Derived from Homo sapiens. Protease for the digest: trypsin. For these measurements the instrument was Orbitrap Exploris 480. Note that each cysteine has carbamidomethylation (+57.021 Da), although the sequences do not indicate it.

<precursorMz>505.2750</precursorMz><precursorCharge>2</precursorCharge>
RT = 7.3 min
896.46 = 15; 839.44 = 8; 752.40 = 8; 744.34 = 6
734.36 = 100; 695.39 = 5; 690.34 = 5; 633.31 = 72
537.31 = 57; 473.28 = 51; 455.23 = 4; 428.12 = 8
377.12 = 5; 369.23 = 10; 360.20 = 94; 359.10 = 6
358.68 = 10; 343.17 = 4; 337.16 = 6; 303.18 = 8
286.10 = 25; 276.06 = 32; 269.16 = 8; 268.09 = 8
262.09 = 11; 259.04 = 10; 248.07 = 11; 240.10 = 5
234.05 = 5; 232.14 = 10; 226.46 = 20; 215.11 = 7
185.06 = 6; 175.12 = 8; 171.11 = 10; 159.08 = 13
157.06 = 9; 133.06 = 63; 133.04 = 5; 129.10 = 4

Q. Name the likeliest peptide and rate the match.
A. LGSGGTPAPPR 99%

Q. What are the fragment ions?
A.
171.11: b2
175.12: y1
269.16: y5++
369.23: y3
455.23: b6-H2O
537.31: y5
695.39: y7
752.40: y8
839.44: y9
896.46: y10

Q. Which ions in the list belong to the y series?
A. y1, y3, y5, y7, y8, y9 and y10.

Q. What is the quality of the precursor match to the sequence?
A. Error +0.2 ppm vs. calculated m/z 505.2749.

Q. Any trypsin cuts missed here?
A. No site was missed.